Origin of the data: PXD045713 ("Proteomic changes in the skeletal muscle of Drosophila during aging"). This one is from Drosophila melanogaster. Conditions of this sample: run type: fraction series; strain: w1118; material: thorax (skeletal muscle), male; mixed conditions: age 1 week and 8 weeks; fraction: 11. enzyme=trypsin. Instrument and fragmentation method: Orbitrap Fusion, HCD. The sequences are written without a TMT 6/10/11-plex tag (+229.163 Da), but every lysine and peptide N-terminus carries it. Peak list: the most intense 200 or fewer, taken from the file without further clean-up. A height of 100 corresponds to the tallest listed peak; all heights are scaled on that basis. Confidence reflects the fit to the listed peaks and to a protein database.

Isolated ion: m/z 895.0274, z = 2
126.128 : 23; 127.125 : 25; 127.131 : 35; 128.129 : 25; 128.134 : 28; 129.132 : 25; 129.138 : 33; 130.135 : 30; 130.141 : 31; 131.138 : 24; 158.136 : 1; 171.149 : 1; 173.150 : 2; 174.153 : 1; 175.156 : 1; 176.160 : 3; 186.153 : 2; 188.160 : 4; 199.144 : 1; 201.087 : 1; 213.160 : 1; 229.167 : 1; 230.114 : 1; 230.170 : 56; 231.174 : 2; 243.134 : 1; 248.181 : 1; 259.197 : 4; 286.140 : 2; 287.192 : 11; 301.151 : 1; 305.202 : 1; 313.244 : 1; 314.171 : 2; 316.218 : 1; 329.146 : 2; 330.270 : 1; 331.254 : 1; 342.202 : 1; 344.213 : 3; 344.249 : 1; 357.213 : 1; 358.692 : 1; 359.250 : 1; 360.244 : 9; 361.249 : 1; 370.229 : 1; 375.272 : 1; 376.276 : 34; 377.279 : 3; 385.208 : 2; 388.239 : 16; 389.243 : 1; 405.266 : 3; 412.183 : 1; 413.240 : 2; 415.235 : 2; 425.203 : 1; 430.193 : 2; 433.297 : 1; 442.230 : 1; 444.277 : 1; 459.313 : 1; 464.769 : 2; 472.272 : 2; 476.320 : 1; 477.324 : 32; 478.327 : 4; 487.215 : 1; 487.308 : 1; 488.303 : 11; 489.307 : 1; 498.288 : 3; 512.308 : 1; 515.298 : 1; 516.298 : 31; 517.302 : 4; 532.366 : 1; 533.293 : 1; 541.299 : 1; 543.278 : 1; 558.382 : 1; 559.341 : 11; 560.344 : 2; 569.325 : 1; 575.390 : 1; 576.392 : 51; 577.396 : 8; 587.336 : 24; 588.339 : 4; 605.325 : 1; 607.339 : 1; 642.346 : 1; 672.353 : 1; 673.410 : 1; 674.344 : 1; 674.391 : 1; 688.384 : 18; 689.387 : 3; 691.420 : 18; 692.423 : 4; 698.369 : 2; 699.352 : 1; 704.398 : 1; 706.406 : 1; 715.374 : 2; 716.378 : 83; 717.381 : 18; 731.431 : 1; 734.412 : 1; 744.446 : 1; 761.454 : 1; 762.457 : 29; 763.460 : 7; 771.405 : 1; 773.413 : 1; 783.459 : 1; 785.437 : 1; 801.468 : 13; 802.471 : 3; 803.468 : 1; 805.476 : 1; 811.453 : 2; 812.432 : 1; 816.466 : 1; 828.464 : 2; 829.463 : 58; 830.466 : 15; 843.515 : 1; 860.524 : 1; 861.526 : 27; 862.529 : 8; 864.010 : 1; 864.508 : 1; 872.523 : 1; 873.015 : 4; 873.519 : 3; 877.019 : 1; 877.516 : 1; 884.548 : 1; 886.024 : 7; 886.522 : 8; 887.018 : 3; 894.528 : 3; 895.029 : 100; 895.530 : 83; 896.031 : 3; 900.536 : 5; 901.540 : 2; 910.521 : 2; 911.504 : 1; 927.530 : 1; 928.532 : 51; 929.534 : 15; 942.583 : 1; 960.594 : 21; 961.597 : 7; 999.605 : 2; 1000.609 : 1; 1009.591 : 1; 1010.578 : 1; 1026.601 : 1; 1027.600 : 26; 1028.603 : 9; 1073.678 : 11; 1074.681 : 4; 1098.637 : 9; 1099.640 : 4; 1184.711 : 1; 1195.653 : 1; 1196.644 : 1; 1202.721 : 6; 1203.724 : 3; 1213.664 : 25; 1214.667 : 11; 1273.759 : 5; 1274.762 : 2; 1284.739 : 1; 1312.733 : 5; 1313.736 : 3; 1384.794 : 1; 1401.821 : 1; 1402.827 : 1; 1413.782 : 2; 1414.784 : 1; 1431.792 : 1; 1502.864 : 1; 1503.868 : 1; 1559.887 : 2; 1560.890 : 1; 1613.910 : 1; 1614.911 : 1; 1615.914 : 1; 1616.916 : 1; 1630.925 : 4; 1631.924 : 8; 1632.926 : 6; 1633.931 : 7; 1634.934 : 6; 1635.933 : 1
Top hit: GTQAEIVVADVTK - 99%
Modified residues: only the fixed ones | Molecular formula: C73[13C]8H139N17[15N]2O25 | Monoisotopic mass: 1788.0399 Da | Precursor mass error: +0.2 ppm | Intensity explained: 92% | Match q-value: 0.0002 | Neutral mass: 1788.040 Da
What each peak is: 126.13: reporter ion, 127.13: reporter ion, 127.13: reporter ion, 128.13: reporter ion, 128.13: reporter ion, 129.13: reporter ion, 129.14: reporter ion, 130.14: reporter ion, 130.14: reporter ion, 131.14: reporter ion, 171.15: int VV-CO, 199.14: int VV, 201.09: int AE, 213.16: int IV, 230.11: int TQ, 230.17: intact tag, 231.17: intact tag+i, 243.13: int EI, 259.20: a1, 286.14: int VAD, 287.19: b1, 301.15: int TQA, 314.17: int AEI, 329.15: int QAE, 342.20: int EIV, 359.25: y1-NH3, 360.24: a2, 361.25: a2+i, 370.23: b2-H2O, 376.28: y1, 377.28: y1+i, 385.21: int VVAD, 388.24: b2, 389.24: b2+i, 413.24: int AEIV, 430.19: int TQAE, 442.23: int QAEI, 459.31: y2-H2O, 477.32: y2, 478.33: y2+i, 488.30: a3, 489.31: a3+i, 498.29: b3-H2O, 516.30: b3, 517.30: b3+i, 558.38: y3-H2O, 559.34: a4, 560.34: a4+i, 569.33: b4-H2O, 576.39: y3, 577.40: y3+i, 587.34: b4, 588.34: b4+i, 673.41: y4-H2O, 674.39: y4-NH3, 688.38: a5, 689.39: a5+i, 691.42: y4, 692.42: y4+i, 698.37: b5-H2O, 699.35: b5-NH3, 716.38: b5, 717.38: b5+i, 744.45: y5-H2O, 762.46: y5, 763.46: y5+i, 801.47: a6, 802.47: a6+i, 803.47: a6+2i, 811.45: b6-H2O, 812.43: b6-NH3, 829.46: b6, 830.47: b6+i, 843.52: y6-H2O, 861.53: y6, 862.53: y6+i, 886.02: precursor-H2O^2, 886.52: precursor-H2O^2+i, 887.02: precursor-H2O^2+2i, 895.03: precursor^2, 895.53: precursor^2+i, 896.03: precursor^2+2i, 900.54: a7, 901.54: a7+i, 910.52: b7-H2O, 911.50: b7-NH3, 928.53: b7, 929.53: b7+i, 942.58: y7-H2O, 960.59: y7, 961.60: y7+i, 999.61: a8, 1000.61: a8+i, 1009.59: b8-H2O, 1010.58: b8-NH3, 1027.60: b8, 1028.60: b8+i, 1073.68: y8, 1074.68: y8+i, 1098.64: b9, 1099.64: b9+i, 1184.71: y9-H2O, 1195.65: b10-H2O, 1202.72: y9, 1203.72: y9+i, 1213.66: b10, 1214.67: b10+i, 1273.76: y10, 1274.76: y10+i, 1284.74: a11, 1312.73: b11, 1313.74: b11+i, 1384.79: y11-NH3, 1401.82: y11, 1402.83: y11+i, 1413.78: b12, 1414.78: b12+i, 1502.86: y12, 1503.87: y12+i